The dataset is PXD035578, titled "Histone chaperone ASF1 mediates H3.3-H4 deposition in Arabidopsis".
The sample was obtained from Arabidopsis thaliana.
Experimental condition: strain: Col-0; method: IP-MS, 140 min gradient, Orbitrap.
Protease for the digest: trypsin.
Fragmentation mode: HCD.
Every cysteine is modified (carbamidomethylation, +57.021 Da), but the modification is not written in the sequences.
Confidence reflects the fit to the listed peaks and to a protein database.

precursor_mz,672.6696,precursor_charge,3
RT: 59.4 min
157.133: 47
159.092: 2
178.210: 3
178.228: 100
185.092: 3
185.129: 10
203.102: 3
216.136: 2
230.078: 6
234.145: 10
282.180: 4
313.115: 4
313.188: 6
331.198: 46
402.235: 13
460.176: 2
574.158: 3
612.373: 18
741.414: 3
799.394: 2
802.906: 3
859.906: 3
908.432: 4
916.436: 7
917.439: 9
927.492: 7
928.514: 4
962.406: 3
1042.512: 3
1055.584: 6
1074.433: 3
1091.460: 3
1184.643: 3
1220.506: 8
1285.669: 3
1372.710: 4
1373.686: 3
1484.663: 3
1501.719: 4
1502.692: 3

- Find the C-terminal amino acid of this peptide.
  Lysine [K].

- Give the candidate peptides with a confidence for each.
    AINDTESTEKWEPLAPSK (confidence 0.99)

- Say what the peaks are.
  {"234.15": "y2", "331.20": "y3", "402.24": "y4", "612.37": "y6", "741.41": "y7", "927.49": "y8", "1055.58": "y9", "1285.67": "y11", "1372.71": "y12", "916.44": "y16++", "185.13": "b2", "216.14": "y2-H2O", "313.19": "y3-H2O", "1484.66": "b13-NH3", "157.13": "a2", "185.09": "internal-PS", "230.08": "internal-ND", "282.18": "internal-PLA", "159.09": "imm W"}

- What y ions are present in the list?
  y2, y3, y4, y6, y7, y8, y9, y11, y12 and y16.